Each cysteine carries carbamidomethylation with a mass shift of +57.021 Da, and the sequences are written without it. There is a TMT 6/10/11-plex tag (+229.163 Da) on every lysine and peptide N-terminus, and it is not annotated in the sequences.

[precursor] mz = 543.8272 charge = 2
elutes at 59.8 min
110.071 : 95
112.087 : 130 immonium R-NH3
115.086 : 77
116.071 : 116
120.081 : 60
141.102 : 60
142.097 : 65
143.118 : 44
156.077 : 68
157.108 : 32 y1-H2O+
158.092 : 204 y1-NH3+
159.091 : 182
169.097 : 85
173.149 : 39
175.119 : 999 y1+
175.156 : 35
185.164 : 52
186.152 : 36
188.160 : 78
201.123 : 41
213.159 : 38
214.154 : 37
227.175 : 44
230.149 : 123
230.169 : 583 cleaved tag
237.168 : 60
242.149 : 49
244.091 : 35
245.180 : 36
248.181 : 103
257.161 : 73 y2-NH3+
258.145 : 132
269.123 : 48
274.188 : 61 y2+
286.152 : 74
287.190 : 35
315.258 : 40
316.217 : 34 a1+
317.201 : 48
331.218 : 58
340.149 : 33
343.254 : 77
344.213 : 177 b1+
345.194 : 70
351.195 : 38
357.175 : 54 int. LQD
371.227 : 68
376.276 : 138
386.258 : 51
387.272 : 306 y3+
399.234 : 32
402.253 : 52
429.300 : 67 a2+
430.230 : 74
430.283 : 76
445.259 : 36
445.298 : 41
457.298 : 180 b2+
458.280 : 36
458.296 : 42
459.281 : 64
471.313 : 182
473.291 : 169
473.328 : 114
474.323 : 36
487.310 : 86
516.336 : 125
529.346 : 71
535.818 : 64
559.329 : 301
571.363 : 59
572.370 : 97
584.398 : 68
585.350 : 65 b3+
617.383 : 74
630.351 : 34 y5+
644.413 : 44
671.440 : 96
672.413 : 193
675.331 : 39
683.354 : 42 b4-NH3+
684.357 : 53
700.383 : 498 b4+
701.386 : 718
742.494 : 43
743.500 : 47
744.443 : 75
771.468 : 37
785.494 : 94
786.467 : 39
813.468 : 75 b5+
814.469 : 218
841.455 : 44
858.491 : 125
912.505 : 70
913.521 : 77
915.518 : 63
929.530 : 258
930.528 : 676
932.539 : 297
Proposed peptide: NLQDLVR
Posterior probability: 99%
Monoisotopic mass: 1085.6396 Da
Intensity explained: 32%
Cleavages seen: 6 of 6
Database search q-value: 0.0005
Source protein: AP-3 complex subunit delta-1 (AP3D1, O14617)
Protein positions: 17-23
Neutral mass: 1085.640 Da
Residues whose order the peaks leave open: none

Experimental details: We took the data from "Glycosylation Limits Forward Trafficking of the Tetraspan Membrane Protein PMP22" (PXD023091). Taxon: Homo sapiens. The sample: strain: HEK293; material: cell lysate; treatment: anti-myc co-immunoprecipitation (PMP22 bait); extract: anti-myc immunoprecipitate; method: TMT 6-plex, MudPIT LC-MS/MS. The peptides come from proteins digested with trypsin. The peptide ions were fragmented by HCD.